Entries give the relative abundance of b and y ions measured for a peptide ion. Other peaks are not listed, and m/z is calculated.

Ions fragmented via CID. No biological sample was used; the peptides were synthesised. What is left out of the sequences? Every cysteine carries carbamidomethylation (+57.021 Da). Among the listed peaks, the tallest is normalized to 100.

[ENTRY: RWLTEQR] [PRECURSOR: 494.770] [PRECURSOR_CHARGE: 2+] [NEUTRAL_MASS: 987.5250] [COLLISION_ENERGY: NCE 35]
#mass|Rel. Int.|label
175.119|6|y1
267.138|3|y4(2+)
279.163|1|b4(2+)
303.178|90|y2
343.188|2|b2
416.719|1|y6(2+)
432.220|1|y3
456.272|8|b3
533.268|3|y4
557.319|8|b4
646.352|8|y5
686.362|100|b5
814.421|14|b6
832.431|23|y6

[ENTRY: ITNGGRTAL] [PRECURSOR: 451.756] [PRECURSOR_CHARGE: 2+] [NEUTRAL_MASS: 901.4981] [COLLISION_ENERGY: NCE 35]
#mass|Rel. Int.|label
132.102|1|y1
203.139|1|y2
215.139|33|b2
259.158|1|y5(2+)
287.669|1|y6(2+)
300.167|1|b6(2+)
304.187|1|y3
329.182|3|b3
344.690|12|y7(2+)
350.690|1|b7(2+)
386.203|31|b4
386.209|31|b8(2+)
395.214|11|y8(2+)
443.225|26|b5
460.288|1|y4
517.309|9|y5
574.331|24|y6
599.326|3|b6
688.374|100|y7
700.374|2|b7
771.411|9|b8
789.421|13|y8

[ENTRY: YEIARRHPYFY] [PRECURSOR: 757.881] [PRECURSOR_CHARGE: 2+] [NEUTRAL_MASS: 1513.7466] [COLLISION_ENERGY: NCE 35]
#mass|Rel. Int.|label
293.113|5|b2
317.171|1|b5(2+)
329.150|7|y2
395.222|1|b6(2+)
406.197|1|b3
441.716|4|y6(2+)
463.751|6|b7(2+)
477.234|1|b4
492.213|1|y3
512.278|1|b8(2+)
519.767|1|y7(2+)
555.286|3|y8(2+)
589.266|17|y4
593.809|6|b9(2+)
611.828|79|y9(2+)
633.336|8|b5
667.344|24|b10(2+)
676.349|100|y10(2+)
726.325|6|y5
789.437|14|b6
882.426|13|y6
926.495|6|b7
1023.548|1|b8
1038.527|1|y7
1109.564|1|y8
1186.612|1|b9
1222.648|1|y9
1351.691|1|y10

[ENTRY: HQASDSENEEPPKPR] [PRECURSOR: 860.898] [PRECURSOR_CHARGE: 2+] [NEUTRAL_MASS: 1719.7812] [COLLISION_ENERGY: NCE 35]
#mass|Rel. Int.|label
266.125|4|b2
272.172|6|y2
337.162|2|b3
400.267|1|y3
424.194|1|b4
426.732|1|y7(2+)
435.173|1|b8(2+)
483.754|1|y8(2+)
497.319|4|y4
539.221|14|b5
591.791|2|y10(2+)
594.372|100|y5
626.253|2|b6
649.305|1|y11(2+)
661.268|1|b12(2+)
692.821|1|y12(2+)
723.415|10|y6
725.316|1|b13(2+)
728.339|2|y13(2+)
755.295|4|b7
792.368|21|y14(2+)
852.457|51|y7
869.338|1|b8
966.500|9|y8
998.381|9|b9
1095.543|3|y9
1127.424|65|b10
1182.575|26|y10
1224.476|2|b11
1297.602|5|y11
1321.529|1|b12
1384.634|14|y12
1449.624|4|b13
1455.671|36|y13
1546.677|1|b14
1583.730|2|y14

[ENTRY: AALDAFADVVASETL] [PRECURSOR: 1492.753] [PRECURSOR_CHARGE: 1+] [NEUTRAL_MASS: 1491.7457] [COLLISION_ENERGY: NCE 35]
#mass|Rel. Int.|label
442.230|1|b5
520.261|1|y5
589.298|3|b6
619.330|3|y6
660.335|5|b7
718.398|5|y7
775.362|9|b8
833.425|2|y8
874.430|56|b9
904.462|4|y9
973.499|100|b10
1044.536|86|b11
1051.531|3|y10
1122.568|4|y11
1131.568|26|b12
1237.595|1|y12
1260.611|39|b13
1350.679|5|y13
1361.658|99|b14
1421.716|1|y14

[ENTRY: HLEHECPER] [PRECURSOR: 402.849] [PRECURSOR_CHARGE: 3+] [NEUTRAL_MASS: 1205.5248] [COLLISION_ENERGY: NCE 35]
#mass|Rel. Int.|label
175.119|80|y1
190.600|1|b3(2+)
201.111|19|y3(2+)
251.150|38|b2
259.130|54|b4(2+)
281.126|16|y4(2+)
304.162|9|y2
323.651|98|b5(2+)
345.647|18|y5(2+)
380.193|23|b3
401.214|1|y3
403.666|1|b6(2+)
414.177|25|y6(2+)
452.193|2|b7(2+)
478.698|15|y7(2+)
516.714|18|b8(2+)
517.252|100|b4
535.240|92|y8(2+)
561.245|96|y4
646.294|24|b5
690.288|40|y5
806.325|7|b6
827.346|2|y6

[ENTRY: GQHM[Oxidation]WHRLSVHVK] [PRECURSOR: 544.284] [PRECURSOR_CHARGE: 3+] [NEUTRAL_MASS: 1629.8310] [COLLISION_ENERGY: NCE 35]
#mass|Rel. Int.|label
147.113|1|y1
186.087|6|b2
192.124|1|y3(2+)
235.594|1|b4(2+)
246.181|8|y2
285.174|2|y5(2+)
323.146|7|b3
328.634|2|b5(2+)
383.240|4|y3
397.164|3|b6(2+)
419.767|13|y7(2+)
470.182|8|b4
475.214|9|b7(2+)
482.309|5|y4
488.296|25|y8(2+)
531.756|26|b8(2+)
569.341|5|y5
575.272|2|b9(2+)
581.336|11|y9(2+)
624.806|11|b10(2+)
654.853|24|y10(2+)
656.261|6|b5
682.425|7|y6
693.336|93|b11(2+)
723.383|100|y11(2+)
742.870|44|b12(2+)
787.412|2|y12(2+)
793.320|6|b6
838.526|1|y7
949.421|1|b7
975.585|1|y8
1062.505|1|b8
1161.664|1|y9
1248.605|1|b10
1385.664|1|b11

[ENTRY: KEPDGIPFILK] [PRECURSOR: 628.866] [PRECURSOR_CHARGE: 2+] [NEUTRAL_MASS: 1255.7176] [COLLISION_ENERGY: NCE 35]
#mass|Rel. Int.|label
258.145|6|b2
260.197|3|y2
264.127|1|b5(2+)
309.205|1|y5(2+)
355.198|1|b3
369.195|1|b7(2+)
373.281|1|y3
442.729|1|b8(2+)
470.225|9|b4
499.271|1|b9(2+)
500.297|17|y9(2+)
520.349|1|y4
527.246|1|b5
555.813|1|b10(2+)
564.819|3|y10(2+)
617.402|35|y5
640.330|4|b6
730.486|1|y6
737.383|1|b7
787.508|16|y7
884.451|3|b8
902.535|2|y8
997.535|7|b9
999.587|100|y9
1110.619|9|b10
1128.630|12|y10

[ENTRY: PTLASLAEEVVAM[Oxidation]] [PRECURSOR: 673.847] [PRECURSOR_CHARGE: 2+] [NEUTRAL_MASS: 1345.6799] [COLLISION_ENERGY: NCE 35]
#mass|Rel. Int.|label
199.108|1|b2
237.090|41|y2
312.192|2|b3
336.159|39|y3
383.229|6|b4
435.227|34|y4
470.261|6|b5
564.270|54|y5
583.345|24|b6
654.382|28|b7
693.312|33|y6
764.349|37|y7
783.425|61|b8
877.434|9|y8
912.467|45|b9
964.466|12|y9
1011.536|85|b10
1035.503|5|y10
1110.604|100|b11
1148.587|1|y11
1181.641|61|b12

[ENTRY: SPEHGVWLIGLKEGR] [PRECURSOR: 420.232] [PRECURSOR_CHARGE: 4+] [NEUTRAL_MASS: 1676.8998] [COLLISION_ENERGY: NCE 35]
#mass|Rel. Int.|label
175.119|1|y1
181.095|1|y3(2+)
185.092|5|b2
201.459|1|y5(3+)
220.466|1|y6(3+)
245.143|2|y4(2+)
254.611|2|b5(2+)
301.685|2|y5(2+)
314.135|1|b3
361.183|10|y3
439.915|4|b12(3+)
451.194|4|b4
453.727|7|b8(2+)
482.930|1|b13(3+)
489.278|6|y4
501.937|4|b14(3+)
508.215|4|b5
510.269|3|b9(2+)
536.319|100|y9(2+)
538.780|3|b10(2+)
585.853|6|y10(2+)
595.322|1|b11(2+)
602.362|2|y5
607.283|11|b6
614.364|19|y11(2+)
659.369|8|b12(2+)
659.383|8|y6
682.893|11|y12(2+)
723.891|1|b13(2+)
747.415|1|y13(2+)
752.401|2|b14(2+)
772.468|3|y7
793.363|3|b7
885.552|1|y8
906.447|2|b8
1019.531|1|b9
1071.631|1|y9
1076.552|1|b10
1189.636|1|b11
1227.721|1|y11

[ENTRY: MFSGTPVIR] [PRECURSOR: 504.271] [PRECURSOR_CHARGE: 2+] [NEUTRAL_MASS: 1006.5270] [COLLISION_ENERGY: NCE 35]
#mass|Rel. Int.|label
175.119|3|y1
242.666|1|y4(2+)
279.116|31|b2
288.203|2|y2
293.190|1|y5(2+)
365.216|1|y7(2+)
366.148|14|b3
387.271|1|y3
423.170|4|b4
438.751|10|y8(2+)
484.324|49|y4
524.217|16|b5
585.372|8|y5
621.270|1|b6
642.393|20|y6
720.339|1|b7
729.425|100|y7
833.423|2|b8
876.494|12|y8

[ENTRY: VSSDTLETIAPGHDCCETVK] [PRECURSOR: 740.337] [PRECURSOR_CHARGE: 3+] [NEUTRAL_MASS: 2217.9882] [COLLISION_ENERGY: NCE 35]
#mass|Rel. Int.|label
246.181|4|y2
347.229|3|y3
389.167|7|b4
398.670|1|y6(2+)
456.184|8|y7(2+)
476.271|2|y4
490.214|4|b5
524.713|10|y8(2+)
553.224|8|y9(2+)
601.750|100|y10(2+)
603.298|19|b6
636.302|3|y5
637.269|67|y11(2+)
693.811|38|y12(2+)
712.339|31|b14(2+)
732.341|33|b7
744.334|5|y13(2+)
796.333|5|y6
808.856|78|y14(2+)
833.389|7|b8
865.398|51|y15(2+)
872.369|2|b16(2+)
911.360|8|y7
915.922|46|y16(2+)
936.891|4|b17(2+)
946.473|13|b9
973.435|40|y17(2+)
987.414|5|b18(2+)
1016.951|98|y18(2+)
1017.510|80|b10
1048.419|3|y8
1060.467|84|y19(2+)
1105.440|2|y9
1114.563|2|b11
1171.584|1|b12
1202.493|13|y10
1273.530|4|y11
1308.643|1|b13